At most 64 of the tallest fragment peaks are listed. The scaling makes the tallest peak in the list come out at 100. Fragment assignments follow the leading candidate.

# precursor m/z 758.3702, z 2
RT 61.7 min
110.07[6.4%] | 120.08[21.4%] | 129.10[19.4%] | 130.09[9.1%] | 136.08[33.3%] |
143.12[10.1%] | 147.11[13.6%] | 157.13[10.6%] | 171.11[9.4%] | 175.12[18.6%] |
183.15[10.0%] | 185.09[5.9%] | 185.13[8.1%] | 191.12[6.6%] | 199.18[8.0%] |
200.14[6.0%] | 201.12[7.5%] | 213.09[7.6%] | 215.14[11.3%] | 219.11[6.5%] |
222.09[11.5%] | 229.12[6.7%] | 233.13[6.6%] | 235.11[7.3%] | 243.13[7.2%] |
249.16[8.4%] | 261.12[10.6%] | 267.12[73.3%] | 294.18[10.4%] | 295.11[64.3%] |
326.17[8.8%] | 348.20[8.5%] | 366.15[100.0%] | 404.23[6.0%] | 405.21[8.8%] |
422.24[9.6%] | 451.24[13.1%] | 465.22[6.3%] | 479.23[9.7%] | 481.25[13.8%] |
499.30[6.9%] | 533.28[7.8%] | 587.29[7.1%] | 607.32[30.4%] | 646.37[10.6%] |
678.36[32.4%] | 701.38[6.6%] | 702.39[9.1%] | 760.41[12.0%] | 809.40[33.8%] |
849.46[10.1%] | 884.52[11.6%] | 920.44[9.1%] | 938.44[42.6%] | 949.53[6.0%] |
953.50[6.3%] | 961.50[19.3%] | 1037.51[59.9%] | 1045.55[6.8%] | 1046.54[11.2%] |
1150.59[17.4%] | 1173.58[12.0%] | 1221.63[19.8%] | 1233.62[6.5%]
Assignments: 120.08 immonium F, 129.10 y1-H2O+, 130.09 y1-NH3+, 136.08 immonium Y, 147.11 y1+, 157.13 internal-AI-CO, 185.13 internal-AI, 201.12 internal-VE-CO, 229.12 internal-VE, 235.11 internal-YA, 267.12 a2+, 294.18 y2+, 295.11 b2+, 366.15 b3+, 404.23 y3-H2O+, 405.21 y3-NH3+, 422.24 y3+, 451.24 a4+, 479.23 b4+, 607.32 y5+, 678.36 y6+, 809.40 y7+, 938.44 y8+, 1037.51 y9+, 1150.59 y10+, 1221.63 y11+
Interpretation: MYAIVEMAGQQFK [99%]
Calculated mass: 1514.7262 Da
Bonds covered: 10 of 12
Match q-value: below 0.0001
Order not fixed by the main ion series: M1-Y2, G9-Q10

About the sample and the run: The sample was sourced from Maribacter sp. MAR_2009_72. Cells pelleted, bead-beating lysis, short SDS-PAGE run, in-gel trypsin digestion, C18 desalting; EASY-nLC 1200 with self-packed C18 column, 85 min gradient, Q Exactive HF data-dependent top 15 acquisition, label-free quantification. Conditions of this sample: strain: MAR_2009_72 (DSM 29384); material: cells; medium: HaHa_100V with 0.3 g/L casamino acids; treatment: galactose; dose: 2 g/L; time: harvest at OD600 0.25. Protease: trypsin. The instrument was Q Exactive HF, and the fragmentation method was HCD.